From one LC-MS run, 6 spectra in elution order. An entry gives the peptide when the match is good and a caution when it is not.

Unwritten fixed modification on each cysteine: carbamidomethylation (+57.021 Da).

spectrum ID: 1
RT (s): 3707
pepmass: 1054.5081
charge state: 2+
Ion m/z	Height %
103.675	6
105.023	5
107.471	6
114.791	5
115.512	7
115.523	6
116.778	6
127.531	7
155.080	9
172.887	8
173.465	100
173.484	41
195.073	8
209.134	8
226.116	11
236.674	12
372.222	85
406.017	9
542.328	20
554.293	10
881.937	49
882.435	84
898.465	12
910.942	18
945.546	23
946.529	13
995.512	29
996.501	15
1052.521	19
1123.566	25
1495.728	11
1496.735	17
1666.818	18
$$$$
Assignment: unassigned

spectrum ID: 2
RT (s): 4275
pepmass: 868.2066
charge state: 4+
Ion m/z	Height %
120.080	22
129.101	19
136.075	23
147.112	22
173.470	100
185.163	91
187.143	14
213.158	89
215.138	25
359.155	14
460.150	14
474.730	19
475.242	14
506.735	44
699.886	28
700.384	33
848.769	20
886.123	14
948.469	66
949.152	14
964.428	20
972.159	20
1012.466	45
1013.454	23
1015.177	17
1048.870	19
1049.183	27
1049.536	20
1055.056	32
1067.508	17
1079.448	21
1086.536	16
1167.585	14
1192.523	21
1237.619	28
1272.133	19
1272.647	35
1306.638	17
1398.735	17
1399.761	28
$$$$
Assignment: no peptide assigned

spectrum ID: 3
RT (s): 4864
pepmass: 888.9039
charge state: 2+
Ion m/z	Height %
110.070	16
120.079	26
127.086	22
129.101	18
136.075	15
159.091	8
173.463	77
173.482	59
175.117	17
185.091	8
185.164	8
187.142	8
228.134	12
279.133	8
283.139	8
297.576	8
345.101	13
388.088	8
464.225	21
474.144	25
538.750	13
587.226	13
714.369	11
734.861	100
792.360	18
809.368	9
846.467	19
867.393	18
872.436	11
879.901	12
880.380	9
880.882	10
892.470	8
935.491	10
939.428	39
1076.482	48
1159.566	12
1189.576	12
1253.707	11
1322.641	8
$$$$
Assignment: no peptide assigned

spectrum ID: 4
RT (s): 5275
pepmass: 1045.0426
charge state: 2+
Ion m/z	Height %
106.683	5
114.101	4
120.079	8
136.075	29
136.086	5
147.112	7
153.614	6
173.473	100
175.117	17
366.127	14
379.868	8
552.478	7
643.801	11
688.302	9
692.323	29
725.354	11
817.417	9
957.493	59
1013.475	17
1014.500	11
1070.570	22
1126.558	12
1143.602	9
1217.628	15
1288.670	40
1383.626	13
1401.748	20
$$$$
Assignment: VAATCNAIAFIPTELDQVR (very likely, 90%)
Stretches of unproven order: V1-A7, P12-V18
Peaks accounted for: 957.493 -> y8, 1288.670 -> y11, 1070.570 -> y9, 1401.748 -> y12, 175.117 -> y1, 1217.628 -> y10, 688.302 -> b7, 120.079 -> immonium F

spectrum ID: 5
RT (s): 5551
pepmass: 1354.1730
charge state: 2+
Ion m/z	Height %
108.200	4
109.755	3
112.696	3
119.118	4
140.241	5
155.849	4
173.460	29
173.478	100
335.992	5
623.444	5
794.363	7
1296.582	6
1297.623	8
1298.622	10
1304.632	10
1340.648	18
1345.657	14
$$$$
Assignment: no confident match

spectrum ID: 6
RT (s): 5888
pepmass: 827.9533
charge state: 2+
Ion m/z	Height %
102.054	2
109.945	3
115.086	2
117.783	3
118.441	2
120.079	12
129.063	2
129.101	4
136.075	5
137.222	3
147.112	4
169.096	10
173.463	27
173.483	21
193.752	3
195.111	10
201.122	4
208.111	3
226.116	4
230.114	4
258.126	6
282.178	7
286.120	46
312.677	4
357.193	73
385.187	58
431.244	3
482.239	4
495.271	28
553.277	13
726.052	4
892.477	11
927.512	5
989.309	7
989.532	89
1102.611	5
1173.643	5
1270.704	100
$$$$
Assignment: no peptide assigned

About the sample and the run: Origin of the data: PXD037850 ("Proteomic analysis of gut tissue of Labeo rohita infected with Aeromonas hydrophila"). Species sampled: Labeo rohita. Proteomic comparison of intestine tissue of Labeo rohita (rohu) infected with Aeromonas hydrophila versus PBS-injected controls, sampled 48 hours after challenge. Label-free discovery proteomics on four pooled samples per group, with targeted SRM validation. Conditions of this sample: material: intestine tissue; treatment: vehicle (PBS injection); time: 48 hours post infection. Digest: trypsin. The instrument was Orbitrap Fusion, and the fragmentation method was HCD.